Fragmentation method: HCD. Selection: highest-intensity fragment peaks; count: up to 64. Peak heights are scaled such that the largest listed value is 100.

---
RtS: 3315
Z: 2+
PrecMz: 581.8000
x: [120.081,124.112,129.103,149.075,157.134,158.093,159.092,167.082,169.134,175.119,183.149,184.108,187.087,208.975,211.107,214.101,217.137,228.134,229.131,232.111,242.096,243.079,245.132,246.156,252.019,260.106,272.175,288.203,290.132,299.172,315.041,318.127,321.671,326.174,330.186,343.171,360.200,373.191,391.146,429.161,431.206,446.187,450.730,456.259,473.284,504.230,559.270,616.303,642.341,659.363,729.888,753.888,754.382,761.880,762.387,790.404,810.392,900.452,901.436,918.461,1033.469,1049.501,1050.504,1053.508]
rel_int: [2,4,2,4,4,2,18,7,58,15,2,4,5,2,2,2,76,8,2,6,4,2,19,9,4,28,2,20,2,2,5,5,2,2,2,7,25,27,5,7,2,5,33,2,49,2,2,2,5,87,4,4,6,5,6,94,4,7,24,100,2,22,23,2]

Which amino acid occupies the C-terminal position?
Arginine (R)

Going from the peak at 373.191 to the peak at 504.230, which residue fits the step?
For a gap of 131.039, the match is methionine (M), with residue mass 131.040.

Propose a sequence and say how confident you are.
IMQMWLNAR (90%)

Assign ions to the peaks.
175.119 [y1+], 246.156 [y2+], 360.200 [y3+], 473.284 [y4+], 659.363 [y5+], 330.186 [y5++], 790.404 [y6+], 918.461 [y7+], 1049.501 [y8+], 245.132 [b2+], 373.191 [b3+], 504.230 [b4+], 158.093 [y1-NH3+], 229.131 [y2-NH3+], 343.171 [y3-NH3+], 456.259 [y4-NH3+], 642.341 [y5-NH3+], 321.671 [y5-NH3++], 901.436 [y7-NH3+], 217.137 [a2+], 228.134 [int. LN], 232.111 [int. MQ-CO], 260.106 [int. MQ], 290.132 [int. MW-CO], 299.172 [int. LNA], 318.127 [int. MW], 391.146 [int. MQM], 446.187 [int. QMW], 559.270 [int. QMWL], 159.092 [immonium W], 1050.504 [y8+ 13C]

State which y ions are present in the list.
y1, y2, y3, y4, y5, y6, y7 and y8.